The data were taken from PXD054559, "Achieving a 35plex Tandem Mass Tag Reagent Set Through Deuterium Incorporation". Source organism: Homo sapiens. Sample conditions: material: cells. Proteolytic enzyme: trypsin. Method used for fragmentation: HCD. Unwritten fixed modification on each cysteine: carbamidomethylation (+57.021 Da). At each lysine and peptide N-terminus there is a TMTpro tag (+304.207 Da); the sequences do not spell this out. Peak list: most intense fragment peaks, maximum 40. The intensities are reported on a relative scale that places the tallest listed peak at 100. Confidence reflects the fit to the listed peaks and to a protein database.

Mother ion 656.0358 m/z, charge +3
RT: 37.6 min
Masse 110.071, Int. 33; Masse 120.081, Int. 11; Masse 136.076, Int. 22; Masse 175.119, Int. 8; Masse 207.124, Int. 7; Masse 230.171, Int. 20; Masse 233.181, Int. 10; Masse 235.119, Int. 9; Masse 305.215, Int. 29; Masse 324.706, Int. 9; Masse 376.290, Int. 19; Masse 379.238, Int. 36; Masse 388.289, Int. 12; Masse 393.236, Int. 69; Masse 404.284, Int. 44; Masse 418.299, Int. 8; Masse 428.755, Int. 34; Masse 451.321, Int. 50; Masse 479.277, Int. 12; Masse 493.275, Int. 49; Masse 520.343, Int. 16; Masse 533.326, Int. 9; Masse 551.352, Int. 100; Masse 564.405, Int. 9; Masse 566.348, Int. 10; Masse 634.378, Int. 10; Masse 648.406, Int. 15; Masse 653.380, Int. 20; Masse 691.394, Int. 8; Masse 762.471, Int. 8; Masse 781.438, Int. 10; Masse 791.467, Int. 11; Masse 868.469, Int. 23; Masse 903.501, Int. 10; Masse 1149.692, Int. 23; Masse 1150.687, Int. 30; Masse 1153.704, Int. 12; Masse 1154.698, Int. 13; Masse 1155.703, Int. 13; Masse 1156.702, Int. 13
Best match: VFPHAEISQSDK (firm)
Mass error: +2.0 ppm
Bond coverage: 11 of 11
Protein: ATPase family AAA domain-containing protein 2B (ATAD2B, Q9ULI0)
Location: 697-708
Protein's organism: Homo sapiens
Measured neutral mass: 1965.086 Da
Stretches of unproven order: none
Fragment matches:
immonium H: 110.071
immonium F: 120.081
PH-CO internal: 207.124
PH internal: 235.119
whole tag: 305.215
a1: 376.290
b4++: 393.236
b1: 404.284
b5++: 428.755
y1: 451.321
b6++: 493.275
b2: 551.352
y2: 566.348
b3: 648.406
y3: 653.380
y4: 781.438
y5: 868.469